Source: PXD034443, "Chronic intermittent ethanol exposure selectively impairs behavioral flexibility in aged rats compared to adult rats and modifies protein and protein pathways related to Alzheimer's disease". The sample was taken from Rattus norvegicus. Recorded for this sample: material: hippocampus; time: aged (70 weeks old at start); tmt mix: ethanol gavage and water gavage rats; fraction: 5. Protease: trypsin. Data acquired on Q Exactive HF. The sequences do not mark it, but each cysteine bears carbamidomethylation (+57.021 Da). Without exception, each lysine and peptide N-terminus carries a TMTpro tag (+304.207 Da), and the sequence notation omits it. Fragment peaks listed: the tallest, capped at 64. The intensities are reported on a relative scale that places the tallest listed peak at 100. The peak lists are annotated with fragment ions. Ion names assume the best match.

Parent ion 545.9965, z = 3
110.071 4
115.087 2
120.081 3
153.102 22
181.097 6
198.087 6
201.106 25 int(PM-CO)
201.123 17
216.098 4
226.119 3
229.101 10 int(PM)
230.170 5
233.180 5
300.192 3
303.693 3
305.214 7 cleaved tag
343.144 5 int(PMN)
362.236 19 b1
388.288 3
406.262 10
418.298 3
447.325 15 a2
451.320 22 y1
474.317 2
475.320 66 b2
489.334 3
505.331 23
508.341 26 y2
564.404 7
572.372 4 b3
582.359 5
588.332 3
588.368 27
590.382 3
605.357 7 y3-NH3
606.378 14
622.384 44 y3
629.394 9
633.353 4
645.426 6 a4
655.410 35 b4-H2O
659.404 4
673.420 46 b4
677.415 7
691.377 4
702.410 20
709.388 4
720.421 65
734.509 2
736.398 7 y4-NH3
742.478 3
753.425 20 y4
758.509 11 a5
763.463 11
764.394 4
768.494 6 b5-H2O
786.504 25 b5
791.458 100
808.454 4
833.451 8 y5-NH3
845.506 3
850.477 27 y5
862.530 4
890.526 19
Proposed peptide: GIPTLPMNGK
Reliability: 0.99
Mods: only the fixed ones
Monoisotopic mass: 1634.9675 Da
Mass error: +0.1 ppm
Matched intensity: 49%
Residues the ladder does not order: none